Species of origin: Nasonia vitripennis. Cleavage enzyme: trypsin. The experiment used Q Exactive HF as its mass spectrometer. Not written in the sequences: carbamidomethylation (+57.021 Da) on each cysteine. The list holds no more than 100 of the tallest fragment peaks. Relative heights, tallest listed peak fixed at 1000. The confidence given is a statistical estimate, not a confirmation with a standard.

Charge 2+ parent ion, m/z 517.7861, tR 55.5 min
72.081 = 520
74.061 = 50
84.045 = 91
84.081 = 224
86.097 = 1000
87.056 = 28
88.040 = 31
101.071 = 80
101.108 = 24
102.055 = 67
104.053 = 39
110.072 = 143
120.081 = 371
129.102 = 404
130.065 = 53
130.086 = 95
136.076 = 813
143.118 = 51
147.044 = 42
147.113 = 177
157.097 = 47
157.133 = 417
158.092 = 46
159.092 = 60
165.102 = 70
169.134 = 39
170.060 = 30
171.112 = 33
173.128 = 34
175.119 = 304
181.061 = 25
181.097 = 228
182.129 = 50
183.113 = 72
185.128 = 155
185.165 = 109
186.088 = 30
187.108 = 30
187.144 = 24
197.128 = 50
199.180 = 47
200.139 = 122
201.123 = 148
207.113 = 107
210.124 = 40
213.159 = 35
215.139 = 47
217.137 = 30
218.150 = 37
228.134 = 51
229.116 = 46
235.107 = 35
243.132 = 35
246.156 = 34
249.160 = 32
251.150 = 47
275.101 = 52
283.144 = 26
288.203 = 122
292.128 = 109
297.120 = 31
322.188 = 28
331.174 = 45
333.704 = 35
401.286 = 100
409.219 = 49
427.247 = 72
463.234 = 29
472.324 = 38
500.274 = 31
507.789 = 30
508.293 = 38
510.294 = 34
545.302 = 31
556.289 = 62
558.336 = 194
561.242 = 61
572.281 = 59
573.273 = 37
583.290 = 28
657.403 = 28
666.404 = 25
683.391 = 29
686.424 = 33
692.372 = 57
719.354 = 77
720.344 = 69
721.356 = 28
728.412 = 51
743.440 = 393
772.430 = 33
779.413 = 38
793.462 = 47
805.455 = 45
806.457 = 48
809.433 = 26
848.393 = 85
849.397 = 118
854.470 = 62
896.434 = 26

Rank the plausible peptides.
YQGGIDILR
P(correct): 98%

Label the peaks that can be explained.
imm(Q-NH3)	84.045
imm(L/I)	86.097
imm(D)	88.040
imm(Q)	101.071
imm(Y)	136.076
y1-NH3	158.092
y1	175.119
internal GGI	228.134
b2-NH3	275.101
y2	288.203
b2	292.128
y3	401.286
y8-H2O++	427.247
y6	686.424
y7	743.440
y8-NH3	854.470
Likely interfering peptide: AIEFYYAR/2 at m/z 516.76, with b2 185.128, y2 246.156, y3 409.219, y4 572.281, y5 719.354, y6 848.393